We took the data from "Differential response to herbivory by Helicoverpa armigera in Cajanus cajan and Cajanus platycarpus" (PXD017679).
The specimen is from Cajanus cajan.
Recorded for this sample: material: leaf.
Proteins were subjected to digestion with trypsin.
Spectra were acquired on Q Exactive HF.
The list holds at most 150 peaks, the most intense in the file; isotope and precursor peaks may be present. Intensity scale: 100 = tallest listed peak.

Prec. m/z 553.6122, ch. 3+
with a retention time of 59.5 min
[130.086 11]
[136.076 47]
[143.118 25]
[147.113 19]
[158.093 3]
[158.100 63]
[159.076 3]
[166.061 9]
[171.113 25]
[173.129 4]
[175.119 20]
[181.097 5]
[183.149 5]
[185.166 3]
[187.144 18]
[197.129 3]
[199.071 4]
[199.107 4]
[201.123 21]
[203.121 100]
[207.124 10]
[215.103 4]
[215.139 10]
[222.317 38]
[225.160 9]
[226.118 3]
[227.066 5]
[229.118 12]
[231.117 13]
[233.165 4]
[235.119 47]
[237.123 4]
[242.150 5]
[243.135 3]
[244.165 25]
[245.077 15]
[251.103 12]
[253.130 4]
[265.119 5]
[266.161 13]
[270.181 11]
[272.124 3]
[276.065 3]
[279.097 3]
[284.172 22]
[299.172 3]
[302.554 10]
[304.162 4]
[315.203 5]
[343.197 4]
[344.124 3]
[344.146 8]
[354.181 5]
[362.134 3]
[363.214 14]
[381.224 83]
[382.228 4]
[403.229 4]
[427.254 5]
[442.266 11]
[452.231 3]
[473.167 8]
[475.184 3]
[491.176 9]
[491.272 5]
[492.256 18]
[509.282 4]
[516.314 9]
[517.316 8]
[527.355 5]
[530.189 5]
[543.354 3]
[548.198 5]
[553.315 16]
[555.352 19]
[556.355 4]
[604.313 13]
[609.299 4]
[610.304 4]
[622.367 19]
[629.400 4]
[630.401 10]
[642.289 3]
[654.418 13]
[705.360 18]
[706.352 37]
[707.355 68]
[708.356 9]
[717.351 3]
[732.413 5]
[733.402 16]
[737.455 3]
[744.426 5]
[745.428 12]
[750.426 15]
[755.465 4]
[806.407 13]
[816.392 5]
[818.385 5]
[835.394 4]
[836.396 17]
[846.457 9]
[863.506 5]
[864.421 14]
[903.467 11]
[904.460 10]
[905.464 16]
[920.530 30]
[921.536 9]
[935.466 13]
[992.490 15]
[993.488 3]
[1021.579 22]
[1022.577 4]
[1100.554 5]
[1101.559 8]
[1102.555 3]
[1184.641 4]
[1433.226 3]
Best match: MVEDYTGLQLQPHK
Est. probability: 99%
Modified residues: none; Mass error: +0.8 ppm; Share of listed intensity explained: 36%; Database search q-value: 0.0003; From protein: 2-isopropylmalate synthase (KK1_008131, A0A151U7Z0); Protein positions: 260-273; Taxon: Cajanus cajan; Precursor neutral mass: 1657.815 Da; Order taken from the database: M1-V2, E3-D4
Marked peaks:
203.121,a2
381.224,y3
136.076,immonium Y
706.352,y12-NH3²⁺
920.530,y8
284.172,y2
1021.579,y9
147.113,y1
622.367,y5
492.256,y4-NH3
733.402,y6-NH3
750.426,y6
363.214,y3-H2O
266.161,y2-H2O
231.117,b2
130.086,y1-NH3
921.536,y8 13C
344.146,int(VED)
863.506,y7
491.272,y4-H2O
382.228,y3 13C
1022.577,y9 13C
1184.641,y10
509.282,y4
299.172,int(GLQ)
475.184,b4